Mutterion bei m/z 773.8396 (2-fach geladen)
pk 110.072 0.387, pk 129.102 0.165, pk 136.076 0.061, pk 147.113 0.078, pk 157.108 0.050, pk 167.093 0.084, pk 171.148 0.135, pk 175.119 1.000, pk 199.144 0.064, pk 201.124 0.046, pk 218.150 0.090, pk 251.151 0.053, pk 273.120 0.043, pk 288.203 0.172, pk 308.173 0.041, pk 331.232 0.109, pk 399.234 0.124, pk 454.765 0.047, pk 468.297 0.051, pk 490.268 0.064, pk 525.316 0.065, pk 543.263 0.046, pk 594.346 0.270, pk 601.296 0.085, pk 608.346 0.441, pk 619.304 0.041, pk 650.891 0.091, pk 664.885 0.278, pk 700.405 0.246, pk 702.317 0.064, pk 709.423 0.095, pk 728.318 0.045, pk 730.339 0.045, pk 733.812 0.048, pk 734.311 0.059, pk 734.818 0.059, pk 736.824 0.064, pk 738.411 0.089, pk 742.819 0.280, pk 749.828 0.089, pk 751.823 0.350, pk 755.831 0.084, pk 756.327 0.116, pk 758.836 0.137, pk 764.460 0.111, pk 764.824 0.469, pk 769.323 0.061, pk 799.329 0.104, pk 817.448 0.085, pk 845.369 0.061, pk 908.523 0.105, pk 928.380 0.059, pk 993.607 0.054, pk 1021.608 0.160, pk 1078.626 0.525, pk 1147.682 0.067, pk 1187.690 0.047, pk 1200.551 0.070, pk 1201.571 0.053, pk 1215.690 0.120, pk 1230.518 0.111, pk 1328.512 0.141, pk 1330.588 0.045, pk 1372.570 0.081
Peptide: IGIFSENEEVTDR + a calcium ion in place of two protons (+37.947 Da) (site open)
Conf.: doubtful
Matched peaks: y(1) 175.119; p-H2O++ 764.824; b(7) 799.329; y(5)-H2O 601.296; b(12) 1372.570; y(4) 490.268; y(7)-NH3 845.369; b(8) 928.380; y(1)-H2O 157.108; y(6)-H2O 730.339; y(2)-NH3 273.120; y(5) 619.304

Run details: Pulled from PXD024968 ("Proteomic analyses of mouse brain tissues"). Biological source: Mus musculus. Tissue proteins run briefly into an SDS-PAGE gel, single band excised, trypsin digested; label-free shotgun LC-MS/MS on a Q Exactive HF; Mascot search against mouse SwissProt. Peptides were produced with trypsin as the protease. Acquisition: HCD on Q Exactive HF.